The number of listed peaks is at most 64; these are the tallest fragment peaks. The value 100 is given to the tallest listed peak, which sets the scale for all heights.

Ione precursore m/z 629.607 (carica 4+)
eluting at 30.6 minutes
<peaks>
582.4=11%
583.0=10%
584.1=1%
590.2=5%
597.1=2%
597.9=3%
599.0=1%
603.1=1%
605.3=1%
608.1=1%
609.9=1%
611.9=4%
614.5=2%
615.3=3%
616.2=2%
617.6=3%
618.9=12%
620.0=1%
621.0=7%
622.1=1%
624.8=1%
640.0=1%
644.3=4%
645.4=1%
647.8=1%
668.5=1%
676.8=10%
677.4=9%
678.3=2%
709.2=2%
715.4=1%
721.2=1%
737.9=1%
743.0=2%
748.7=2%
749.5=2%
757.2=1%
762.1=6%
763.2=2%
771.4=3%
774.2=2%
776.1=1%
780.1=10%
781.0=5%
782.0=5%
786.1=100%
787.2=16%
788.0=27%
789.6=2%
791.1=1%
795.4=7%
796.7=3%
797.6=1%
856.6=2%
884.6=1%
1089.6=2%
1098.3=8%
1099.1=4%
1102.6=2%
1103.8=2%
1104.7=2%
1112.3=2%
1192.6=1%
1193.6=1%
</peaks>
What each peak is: 644.3 [y6] | 582.4 [y8++] | 676.8 [b7++] | 645.4 [y6 13C]
Best hit: (+304.21)-SNQNGK(+304.21)DSK(+304.21)PSSTPR (prob. 95%)
Mods: a TMTpro tag on the N-terminus, a TMTpro tag on K6 and a TMTpro tag on K9; Share of listed intensity explained: 8%; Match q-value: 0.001; From protein: Nucleophosmin (NPM1, P06748); Protein positions: 207-221; Species: Homo sapiens; Residues whose order the peaks leave open: S1-D7, S8-K9, P10-R15

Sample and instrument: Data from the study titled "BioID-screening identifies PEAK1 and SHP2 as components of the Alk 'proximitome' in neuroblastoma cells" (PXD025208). Source organism: Homo sapiens. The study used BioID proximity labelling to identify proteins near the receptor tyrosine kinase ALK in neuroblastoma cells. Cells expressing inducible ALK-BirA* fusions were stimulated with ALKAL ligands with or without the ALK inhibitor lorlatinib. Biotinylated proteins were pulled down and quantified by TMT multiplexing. Streptavidin pull-down of biotinylated proteins, on-bead LysC/trypsin digestion, TMTpro 16-plex labelling, high-pH reversed-phase fractionation into 5 fractions; nanoLC C18 on Orbitrap Fusion Lumos, SPS-MS3 reporter quantitation. Enzyme used for proteolysis: trypsin. Note that the data were acquired on Orbitrap Fusion Lumos with CID fragmentation. Expect fragment mass errors of up to 0.5 m/z.